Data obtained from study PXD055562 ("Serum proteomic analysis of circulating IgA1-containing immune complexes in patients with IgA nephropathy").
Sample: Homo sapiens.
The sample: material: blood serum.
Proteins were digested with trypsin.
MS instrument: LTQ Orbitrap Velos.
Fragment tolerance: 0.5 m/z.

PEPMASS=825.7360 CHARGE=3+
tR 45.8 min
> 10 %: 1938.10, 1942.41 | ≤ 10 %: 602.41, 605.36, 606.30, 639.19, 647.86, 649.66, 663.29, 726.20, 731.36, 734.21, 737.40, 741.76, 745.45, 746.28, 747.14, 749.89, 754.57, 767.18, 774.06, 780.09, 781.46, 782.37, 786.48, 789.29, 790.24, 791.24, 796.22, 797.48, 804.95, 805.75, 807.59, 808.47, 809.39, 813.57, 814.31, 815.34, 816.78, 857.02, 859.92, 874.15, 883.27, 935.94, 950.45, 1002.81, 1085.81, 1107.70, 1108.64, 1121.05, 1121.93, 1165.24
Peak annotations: 1938.10: y20-H2O, 781.46: a8
Sequence: M(+15.99)SGDLSSN(+0.98)VTVSVTSSTISSNVASK
Certainty: 55%
Also possible: something else (45%)
Measured neutral mass: 2474.186 Da